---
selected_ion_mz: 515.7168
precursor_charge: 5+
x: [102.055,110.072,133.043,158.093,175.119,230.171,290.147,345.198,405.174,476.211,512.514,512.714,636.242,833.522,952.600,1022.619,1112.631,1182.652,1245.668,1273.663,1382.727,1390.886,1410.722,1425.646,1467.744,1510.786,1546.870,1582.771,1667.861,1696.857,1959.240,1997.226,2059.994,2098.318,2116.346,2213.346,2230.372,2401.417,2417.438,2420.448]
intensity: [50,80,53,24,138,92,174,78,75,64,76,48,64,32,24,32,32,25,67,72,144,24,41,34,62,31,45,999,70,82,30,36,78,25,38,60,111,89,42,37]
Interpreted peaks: 158.093 y1-NH3, 175.119 y1, 230.171 intact tag, 345.198 b1, 952.600 y6-NH3, 1959.240 y13, 2098.318 y14-NH3, 2213.346 y15-NH3, 2230.372 y15
What it could be:
  (tmt)-DDRGPPQRPK(tmt)LNLK(tmt)PR (prob. 60%)
  other (prob. 40%)

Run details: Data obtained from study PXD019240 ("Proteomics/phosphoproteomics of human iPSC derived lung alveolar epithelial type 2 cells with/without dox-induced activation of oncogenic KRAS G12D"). Species: Homo sapiens. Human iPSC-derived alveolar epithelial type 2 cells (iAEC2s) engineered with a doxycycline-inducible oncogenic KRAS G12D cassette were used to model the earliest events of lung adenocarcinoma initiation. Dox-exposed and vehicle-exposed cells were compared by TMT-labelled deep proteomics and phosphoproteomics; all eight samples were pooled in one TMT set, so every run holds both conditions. Sample conditions: strain: iPSC line with NKX2-1 GFP and SFTPC tdTomato reporters; material: iPSC-derived alveolar epithelial type 2 cells; genotype: doxycycline-inducible KRAS G12D in AAVS1; extract: whole proteome; tmt mix: doxycycline vs vehicle. Peptides were generated by digestion with trypsin. Analysis was carried out on Q Exactive HF-X. Peaks come from MaxQuant's processed lists, in which most multiply charged fragments are given as 1+.